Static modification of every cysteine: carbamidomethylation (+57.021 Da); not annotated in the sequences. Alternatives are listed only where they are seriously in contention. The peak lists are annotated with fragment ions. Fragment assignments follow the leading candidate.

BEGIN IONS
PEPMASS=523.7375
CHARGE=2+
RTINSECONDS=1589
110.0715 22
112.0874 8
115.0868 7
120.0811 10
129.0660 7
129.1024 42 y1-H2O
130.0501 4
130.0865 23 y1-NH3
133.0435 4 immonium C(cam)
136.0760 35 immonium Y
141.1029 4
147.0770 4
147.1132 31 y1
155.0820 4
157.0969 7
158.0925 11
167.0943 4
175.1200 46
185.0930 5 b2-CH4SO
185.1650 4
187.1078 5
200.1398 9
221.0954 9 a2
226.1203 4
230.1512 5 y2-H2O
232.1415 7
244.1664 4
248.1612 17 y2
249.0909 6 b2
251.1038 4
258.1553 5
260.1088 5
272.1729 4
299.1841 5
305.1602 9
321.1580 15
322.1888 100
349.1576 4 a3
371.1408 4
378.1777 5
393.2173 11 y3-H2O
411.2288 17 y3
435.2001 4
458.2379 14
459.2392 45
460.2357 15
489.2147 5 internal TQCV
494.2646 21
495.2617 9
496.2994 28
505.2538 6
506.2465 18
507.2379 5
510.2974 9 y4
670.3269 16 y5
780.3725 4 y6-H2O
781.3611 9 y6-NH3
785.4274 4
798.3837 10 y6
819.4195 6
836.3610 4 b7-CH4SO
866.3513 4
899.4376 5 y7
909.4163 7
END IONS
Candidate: M[Oxidation]TQCVYTK
Conf.: very strong, 99%
Modifications: oxidation on M1 | Elemental formula: C43H71N11O15S2 | Precursor error: +3.0 ppm | Bonds covered: 7 of 7 | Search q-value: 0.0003 | Protein: Phosphoribosylformylglycinamidine synthase (A0A8R1WNH8) | Observed mass: 1045.460 Da | Order not fixed by the main ion series: none

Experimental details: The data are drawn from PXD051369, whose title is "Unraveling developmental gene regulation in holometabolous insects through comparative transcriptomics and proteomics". Species sampled: Bombyx mori. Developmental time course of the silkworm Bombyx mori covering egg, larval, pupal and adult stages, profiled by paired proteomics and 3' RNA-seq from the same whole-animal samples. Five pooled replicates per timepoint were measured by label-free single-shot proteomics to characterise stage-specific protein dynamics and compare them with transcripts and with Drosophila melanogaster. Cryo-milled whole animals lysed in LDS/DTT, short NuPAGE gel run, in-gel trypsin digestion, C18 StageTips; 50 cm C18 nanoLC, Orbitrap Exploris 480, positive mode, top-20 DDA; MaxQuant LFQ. Experimental condition: material: whole animal; time: pupa, day 3 post-pupation; stage: pupa. Cleaved with trypsin. The instrument was Orbitrap Exploris 480, and the fragmentation method was HCD.